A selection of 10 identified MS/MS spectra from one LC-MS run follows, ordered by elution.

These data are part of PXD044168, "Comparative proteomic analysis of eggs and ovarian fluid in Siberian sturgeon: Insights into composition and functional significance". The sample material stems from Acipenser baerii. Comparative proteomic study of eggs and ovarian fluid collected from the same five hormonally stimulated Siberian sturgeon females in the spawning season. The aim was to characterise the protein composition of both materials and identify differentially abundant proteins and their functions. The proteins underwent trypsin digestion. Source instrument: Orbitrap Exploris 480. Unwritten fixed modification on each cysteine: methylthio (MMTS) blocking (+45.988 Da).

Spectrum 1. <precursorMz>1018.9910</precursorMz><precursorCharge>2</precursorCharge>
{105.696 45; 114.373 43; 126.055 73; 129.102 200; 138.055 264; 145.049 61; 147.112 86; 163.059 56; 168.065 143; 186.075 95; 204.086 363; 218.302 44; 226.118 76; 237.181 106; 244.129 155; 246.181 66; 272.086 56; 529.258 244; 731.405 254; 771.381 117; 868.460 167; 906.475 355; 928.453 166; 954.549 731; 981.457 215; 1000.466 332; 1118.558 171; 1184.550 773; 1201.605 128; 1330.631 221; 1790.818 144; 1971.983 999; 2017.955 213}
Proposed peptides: {"VADKDIEM(ox)YSHGQATQVK selected as M+1": "90%"}
Formula: C86H138N24O31S
Calculated monoisotopic mass: 2034.9681 Da
Assignments:
ion	m/z
y7	731.41
b5	529.26
y12-CH4SO	1330.63
y1-H2O	129.10
y10	1118.56
y8	868.46
b16	1790.82
b7	771.38
y1	147.11
y2	246.18

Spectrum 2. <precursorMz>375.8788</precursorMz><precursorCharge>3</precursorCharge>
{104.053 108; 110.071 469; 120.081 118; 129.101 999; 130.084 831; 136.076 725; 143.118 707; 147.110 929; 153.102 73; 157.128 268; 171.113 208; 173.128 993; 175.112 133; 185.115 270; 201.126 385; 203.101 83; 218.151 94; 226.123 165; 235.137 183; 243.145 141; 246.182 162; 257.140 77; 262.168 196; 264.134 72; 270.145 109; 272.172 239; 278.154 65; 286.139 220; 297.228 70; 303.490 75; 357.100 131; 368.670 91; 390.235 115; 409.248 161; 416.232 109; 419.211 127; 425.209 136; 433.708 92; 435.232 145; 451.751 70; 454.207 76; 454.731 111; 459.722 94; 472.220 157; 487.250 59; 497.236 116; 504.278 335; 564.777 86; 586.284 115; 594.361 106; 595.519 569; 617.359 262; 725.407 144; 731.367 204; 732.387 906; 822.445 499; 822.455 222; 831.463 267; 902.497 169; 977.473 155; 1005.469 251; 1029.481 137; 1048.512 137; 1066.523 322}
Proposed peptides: {"TTVPMKFTAK selected as M+2": "99%"}
Formula: C51H86N12O14S
Calculated monoisotopic mass: 1122.6107 Da
Assignments:
ion	m/z
y1-H2O	129.10
y1	147.11
y1-NH3	130.08
y2-NH3	201.13
y7	822.46
y6	725.41
F immonium	120.08
M immonium	104.05
y5	594.36
y2	218.15
b2	203.10

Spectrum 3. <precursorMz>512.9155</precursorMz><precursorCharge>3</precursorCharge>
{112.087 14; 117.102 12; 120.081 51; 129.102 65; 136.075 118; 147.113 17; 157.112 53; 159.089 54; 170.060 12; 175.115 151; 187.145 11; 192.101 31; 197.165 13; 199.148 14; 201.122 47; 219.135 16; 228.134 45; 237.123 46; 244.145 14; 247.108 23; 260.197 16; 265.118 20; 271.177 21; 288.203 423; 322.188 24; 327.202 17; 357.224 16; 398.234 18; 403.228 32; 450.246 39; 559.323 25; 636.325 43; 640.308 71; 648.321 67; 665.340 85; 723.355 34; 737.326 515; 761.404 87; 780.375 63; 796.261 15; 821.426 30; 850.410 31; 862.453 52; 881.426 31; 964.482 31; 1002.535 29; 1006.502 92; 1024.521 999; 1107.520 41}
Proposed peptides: {"SPDKPETGSWQFR selected as M+2": "90%"}
Formula: C68H99N19O22
Calculated monoisotopic mass: 1533.7212 Da
Assignments:
ion	m/z
y6	780.38
F immonium	120.08
y4	636.33
y9	1107.52
y3	450.25
y5	723.36
y7	881.43
y2	322.19
R-NH3 immonium	112.09

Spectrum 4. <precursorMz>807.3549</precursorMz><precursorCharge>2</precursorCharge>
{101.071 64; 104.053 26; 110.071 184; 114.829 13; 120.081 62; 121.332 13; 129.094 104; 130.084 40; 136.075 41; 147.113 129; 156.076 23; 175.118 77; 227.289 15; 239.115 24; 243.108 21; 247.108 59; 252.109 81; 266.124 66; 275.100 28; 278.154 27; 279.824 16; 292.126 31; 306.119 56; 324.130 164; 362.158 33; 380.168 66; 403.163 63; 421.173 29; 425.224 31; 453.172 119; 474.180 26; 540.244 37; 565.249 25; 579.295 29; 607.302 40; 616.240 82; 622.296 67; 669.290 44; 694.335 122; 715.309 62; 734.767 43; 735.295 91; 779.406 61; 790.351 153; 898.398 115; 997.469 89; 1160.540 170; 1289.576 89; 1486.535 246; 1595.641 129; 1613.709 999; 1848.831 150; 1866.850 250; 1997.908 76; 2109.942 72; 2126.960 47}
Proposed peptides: {"ADHEYVTQEDFMK selected as M+1": "99%"}
Formula: C70H101N17O25S
Calculated monoisotopic mass: 1611.6875 Da
Assignments:
ion	m/z
H immonium	110.07
y9	1160.54
b3	324.13
y1	147.11
b4	453.17
y7	898.40
y8	997.47
y10	1289.58
b5	616.24
Q immonium	101.07
b6	715.31
F immonium	120.08
b3-H2O	306.12
y5	669.29
Y immonium	136.08
y1-NH3	130.08
y4	540.24
y3	425.22
y2	278.15
M immonium	104.05

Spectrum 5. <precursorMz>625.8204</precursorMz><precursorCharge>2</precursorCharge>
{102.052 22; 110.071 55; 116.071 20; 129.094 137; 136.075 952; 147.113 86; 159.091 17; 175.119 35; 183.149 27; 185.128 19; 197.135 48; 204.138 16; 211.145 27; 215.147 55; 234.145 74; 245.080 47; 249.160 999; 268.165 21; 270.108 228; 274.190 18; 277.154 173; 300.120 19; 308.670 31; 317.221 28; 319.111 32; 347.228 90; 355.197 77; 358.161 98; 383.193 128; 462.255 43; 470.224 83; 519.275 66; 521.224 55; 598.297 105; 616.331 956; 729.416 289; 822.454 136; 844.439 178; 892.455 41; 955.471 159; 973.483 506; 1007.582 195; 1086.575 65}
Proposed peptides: {"YIEDLPGDLSK selected as M+1": "99%"}
Formula: C56H88N12O20
Calculated monoisotopic mass: 1248.6238 Da
Assignments:
ion	m/z
a2	249.16
y6	616.33
Y immonium	136.08
y9	973.48
y7	729.42
PGD internal	270.11
y8	844.44
b2	277.15
y9-H2O	955.47
DLPG internal	383.19
IED internal	358.16
y3	347.23
y1	147.11
PGDLS internal	470.22
y2	234.15
y5	519.28
y10	1086.58
b4	521.22
y4	462.26
y6++	308.67
LP internal	211.15
LP-CO internal	183.15
LPG internal	268.17

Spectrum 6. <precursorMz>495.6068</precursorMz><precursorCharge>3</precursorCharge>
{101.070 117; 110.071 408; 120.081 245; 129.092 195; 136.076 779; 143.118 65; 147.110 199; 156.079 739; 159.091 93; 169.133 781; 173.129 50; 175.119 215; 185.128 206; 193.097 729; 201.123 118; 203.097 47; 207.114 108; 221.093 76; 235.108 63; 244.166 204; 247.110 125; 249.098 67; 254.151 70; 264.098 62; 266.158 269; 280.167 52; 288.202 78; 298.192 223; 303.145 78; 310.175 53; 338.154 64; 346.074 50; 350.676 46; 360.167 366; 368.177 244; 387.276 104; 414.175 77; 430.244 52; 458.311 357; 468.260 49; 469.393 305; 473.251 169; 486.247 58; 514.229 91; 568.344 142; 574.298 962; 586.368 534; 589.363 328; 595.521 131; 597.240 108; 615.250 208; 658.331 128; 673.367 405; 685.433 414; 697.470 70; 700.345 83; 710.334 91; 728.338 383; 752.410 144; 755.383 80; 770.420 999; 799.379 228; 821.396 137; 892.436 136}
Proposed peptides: {"EHFSNLAVQAVLR selected as M+1": "99%"}
Formula: C66H106N20O19
Calculated monoisotopic mass: 1482.7943 Da
Assignments:
ion	m/z
y5	586.37
y6	685.43
H immonium	110.07
b6	728.34
y4	458.31
F immonium	120.08
b7	799.38
y1	175.12
b5	615.25
Q immonium	101.07
b5-H2O	597.24
y3	387.28
b6-H2O	710.33
a6	700.35
y2	288.20
b3	414.18
b2-H2O	249.10

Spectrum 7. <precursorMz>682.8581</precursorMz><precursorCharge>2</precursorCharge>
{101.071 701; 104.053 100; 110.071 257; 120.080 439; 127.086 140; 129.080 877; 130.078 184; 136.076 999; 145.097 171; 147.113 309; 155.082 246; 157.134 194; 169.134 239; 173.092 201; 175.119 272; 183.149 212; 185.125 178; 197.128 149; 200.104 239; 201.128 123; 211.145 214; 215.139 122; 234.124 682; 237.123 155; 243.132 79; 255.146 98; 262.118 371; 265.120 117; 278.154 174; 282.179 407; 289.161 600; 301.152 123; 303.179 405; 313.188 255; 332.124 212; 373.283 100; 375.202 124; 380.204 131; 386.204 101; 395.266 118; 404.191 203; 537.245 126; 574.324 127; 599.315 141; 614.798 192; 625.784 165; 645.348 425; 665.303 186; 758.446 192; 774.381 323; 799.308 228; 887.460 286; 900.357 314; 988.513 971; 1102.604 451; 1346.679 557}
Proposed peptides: {"NFITLENLDQR selected as M+2": "99%"}
Formula: C59H95N17O20
Calculated monoisotopic mass: 1361.6939 Da
Assignments:
ion	m/z
y8	988.51
Q immonium	101.07
a2	234.12
F immonium	120.08
y2	303.18
b2	262.12
y6	774.38
y7	887.46
y1	175.12
b3	375.20

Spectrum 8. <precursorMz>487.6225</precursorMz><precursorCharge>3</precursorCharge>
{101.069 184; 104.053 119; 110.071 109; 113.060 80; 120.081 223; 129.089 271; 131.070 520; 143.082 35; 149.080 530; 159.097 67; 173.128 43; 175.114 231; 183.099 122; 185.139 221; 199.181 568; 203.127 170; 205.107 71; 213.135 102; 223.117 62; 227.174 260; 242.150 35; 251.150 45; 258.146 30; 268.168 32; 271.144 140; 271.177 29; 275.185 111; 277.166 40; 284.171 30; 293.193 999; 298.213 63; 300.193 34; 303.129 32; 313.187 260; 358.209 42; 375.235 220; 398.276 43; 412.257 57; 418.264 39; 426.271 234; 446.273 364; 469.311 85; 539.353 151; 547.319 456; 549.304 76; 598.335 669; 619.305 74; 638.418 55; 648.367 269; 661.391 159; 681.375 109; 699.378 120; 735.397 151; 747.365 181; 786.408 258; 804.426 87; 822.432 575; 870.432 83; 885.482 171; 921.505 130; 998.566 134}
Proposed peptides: {"LIAQIVSSTTASLR selected as M+1": "99%"}
Formula: C63H114N18O21
Calculated monoisotopic mass: 1458.8406 Da
Assignments:
ion	m/z
y8	822.43
a2	199.18
y5	547.32
y4	446.27
y6	648.37
b2	227.17
IAQ internal	313.19
b4	426.27
y3	375.24
y7	735.40
b5	539.35
y9	921.51
y8-H2O	804.43
b3	298.21
AQIV internal	412.26
b6	638.42
a4	398.28
y3-NH3	358.21
IVS internal	300.19
y2-NH3	271.18

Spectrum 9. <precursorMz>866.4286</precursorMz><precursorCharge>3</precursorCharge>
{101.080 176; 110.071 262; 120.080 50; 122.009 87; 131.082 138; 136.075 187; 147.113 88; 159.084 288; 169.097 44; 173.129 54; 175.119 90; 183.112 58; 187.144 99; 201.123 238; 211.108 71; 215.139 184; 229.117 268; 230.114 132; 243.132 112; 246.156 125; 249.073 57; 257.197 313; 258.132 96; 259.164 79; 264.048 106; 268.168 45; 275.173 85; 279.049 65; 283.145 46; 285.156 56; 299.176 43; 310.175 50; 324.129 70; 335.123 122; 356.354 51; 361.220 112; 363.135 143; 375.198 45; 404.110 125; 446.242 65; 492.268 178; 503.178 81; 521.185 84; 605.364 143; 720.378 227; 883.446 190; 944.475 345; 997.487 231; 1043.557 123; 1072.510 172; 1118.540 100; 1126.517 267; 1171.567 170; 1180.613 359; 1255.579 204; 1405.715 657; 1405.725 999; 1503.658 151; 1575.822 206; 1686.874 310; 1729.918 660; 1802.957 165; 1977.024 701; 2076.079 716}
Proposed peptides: {"SACGGVVSSVQGLPQHVQEQLAEAR selected as M+1": "99%"}
Formula: C107H178N34O37S2
Calculated monoisotopic mass: 2595.2534 Da
Assignments:
ion	m/z
y19	2076.08
y18	1977.02
y12	1405.72
y10	1180.61
y8	944.48
y15-NH3	1686.87
H immonium	110.07
y14	1575.82
y16	1802.96
a2	131.08
b5-H2O	404.11
y2	246.16
y9	1043.56
CGG internal	264.05
y1	175.12
b6	521.19
b6-H2O	503.18
y4	446.24
VQG internal	285.16
GLP internal	268.17
y3	375.20

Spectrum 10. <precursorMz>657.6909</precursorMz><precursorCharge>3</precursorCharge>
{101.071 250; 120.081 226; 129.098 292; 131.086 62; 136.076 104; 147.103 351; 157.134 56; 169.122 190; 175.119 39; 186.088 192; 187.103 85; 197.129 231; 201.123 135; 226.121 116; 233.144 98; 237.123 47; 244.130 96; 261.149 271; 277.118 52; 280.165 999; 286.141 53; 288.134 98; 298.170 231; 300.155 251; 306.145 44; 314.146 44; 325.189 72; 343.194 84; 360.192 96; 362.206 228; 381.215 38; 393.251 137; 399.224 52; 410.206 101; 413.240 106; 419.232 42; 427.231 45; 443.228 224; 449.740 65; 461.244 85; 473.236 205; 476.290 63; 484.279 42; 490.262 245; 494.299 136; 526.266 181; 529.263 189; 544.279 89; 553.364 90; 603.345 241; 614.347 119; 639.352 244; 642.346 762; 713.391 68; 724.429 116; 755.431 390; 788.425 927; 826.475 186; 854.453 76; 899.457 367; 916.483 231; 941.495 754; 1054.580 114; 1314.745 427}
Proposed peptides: {"DKVDAILADLQGQIQTNK selected as M+1": "99%"}
Formula: C84H144N24O30
Calculated monoisotopic mass: 1969.0480 Da
Assignments:
ion	m/z
y7	788.43
b6	642.35
b9	941.50
b7	755.43
y8-NH3	899.46
DAI internal	300.16
Q immonium	101.07
y4	490.26
y5	603.35
y8	916.48
y3	362.21
y4-NH3	473.24
QG internal	186.09
b5	529.26
b8	826.48
b2-H2O	226.12
b10	1054.58
DAIL internal	413.24
b2	244.13
b3	343.19
b3-H2O	325.19
y6-H2O	713.39
y8-H2O++	449.74
VDA internal	286.14
VDAI internal	399.22
y4-NH3++	237.12
LQGQ internal	427.23
QGQ internal	314.15